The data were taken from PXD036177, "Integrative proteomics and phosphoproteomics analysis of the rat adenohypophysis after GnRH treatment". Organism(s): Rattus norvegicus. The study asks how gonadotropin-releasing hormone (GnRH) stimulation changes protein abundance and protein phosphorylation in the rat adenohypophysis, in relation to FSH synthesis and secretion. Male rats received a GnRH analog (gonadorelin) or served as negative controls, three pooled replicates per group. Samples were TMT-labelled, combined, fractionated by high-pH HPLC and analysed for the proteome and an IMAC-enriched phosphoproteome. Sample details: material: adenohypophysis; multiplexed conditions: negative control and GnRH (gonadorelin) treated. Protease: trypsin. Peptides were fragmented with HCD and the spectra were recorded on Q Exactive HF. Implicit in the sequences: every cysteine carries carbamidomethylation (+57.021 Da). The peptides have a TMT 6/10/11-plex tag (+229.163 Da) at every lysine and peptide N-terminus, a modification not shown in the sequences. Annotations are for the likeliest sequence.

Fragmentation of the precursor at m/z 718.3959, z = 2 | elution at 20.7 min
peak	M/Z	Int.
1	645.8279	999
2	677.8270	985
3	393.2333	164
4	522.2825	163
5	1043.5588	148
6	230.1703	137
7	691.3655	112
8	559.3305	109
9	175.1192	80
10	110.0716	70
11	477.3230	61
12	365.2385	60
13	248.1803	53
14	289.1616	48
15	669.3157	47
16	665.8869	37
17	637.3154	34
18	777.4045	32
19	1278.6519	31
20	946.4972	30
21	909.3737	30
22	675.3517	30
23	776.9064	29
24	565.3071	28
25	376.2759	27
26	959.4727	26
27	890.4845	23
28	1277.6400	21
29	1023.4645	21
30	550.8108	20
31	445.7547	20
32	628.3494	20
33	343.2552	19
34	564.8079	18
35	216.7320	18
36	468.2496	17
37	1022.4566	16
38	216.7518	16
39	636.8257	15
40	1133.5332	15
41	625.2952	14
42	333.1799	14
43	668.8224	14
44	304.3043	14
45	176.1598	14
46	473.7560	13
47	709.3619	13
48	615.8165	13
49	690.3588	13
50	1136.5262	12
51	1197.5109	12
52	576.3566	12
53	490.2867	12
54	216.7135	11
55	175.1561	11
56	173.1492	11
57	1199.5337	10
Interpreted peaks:
y1	376.2759
y2	477.3230
y6	946.4972
y6^2	473.7560
y7	1043.5588
y7^2	522.2825
b1	393.2333
b2	490.2867
b6	959.4727
a1	365.2385
tag ion	230.1703
Match: YPPEQDTK (confidence 0.95)
Mods: only the fixed ones
Calculated mass: 1434.7760 Da
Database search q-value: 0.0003
Order not shown by the fragments: P3-D6